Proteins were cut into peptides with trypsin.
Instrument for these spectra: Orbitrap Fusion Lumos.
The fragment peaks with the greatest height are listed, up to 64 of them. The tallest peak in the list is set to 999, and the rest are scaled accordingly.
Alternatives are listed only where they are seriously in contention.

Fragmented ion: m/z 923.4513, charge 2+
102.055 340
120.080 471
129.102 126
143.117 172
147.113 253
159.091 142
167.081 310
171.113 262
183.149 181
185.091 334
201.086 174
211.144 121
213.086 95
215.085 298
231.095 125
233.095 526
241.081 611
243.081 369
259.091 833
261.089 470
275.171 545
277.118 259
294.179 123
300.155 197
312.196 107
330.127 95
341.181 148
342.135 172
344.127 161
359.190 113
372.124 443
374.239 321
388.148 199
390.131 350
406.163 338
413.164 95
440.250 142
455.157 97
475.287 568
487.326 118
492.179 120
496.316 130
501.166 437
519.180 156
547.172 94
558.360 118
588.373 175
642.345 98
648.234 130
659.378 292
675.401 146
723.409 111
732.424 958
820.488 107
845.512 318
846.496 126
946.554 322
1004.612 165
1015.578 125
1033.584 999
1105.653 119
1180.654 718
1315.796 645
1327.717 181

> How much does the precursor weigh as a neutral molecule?
1844.888 Da; that is (m/z − 1.00728) times 2.

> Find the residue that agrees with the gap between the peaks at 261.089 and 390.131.
A difference of 129.042 is observed; it matches glutamate (E), residue mass 129.043.

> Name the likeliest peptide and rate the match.
EMEEFFSTLGSLTVGAK
Conf.: very strong

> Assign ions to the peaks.
102.055  a_1
120.080  Imm-F
129.102  y_1-H2O
143.117  internal LG-CO
147.113  y_1
171.113  internal LG
231.095  internal EE-CO
233.095  a_2
241.081  internal EE-H2O
243.081  b_2-H2O
259.091  internal EE
261.089  b_2
275.171  y_3
277.118  internal EF
359.190  internal STLG
372.124  b_3-H2O
374.239  y_4
388.148  internal EEF-H2O
390.131  b_3
406.163  internal EEF
475.287  y_5
501.166  b_4-H2O
519.180  b_4
588.373  y_6
648.234  b_5-H2O
675.401  y_7
732.424  y_8
845.512  y_9
946.554  y_10
1015.578  y_11-H2O
1033.584  y_11
1180.654  y_12
1327.717  y_13

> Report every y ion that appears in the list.
y1, y3, y4, y5, y6, y7, y8, y9, y10, y11, y12 and y13.

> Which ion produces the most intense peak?
At m/z 1033.584: y_11, corresponding to the last 11 residues (STLGSLTVGAK), charge 1+.

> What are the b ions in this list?
b2, b3 and b4.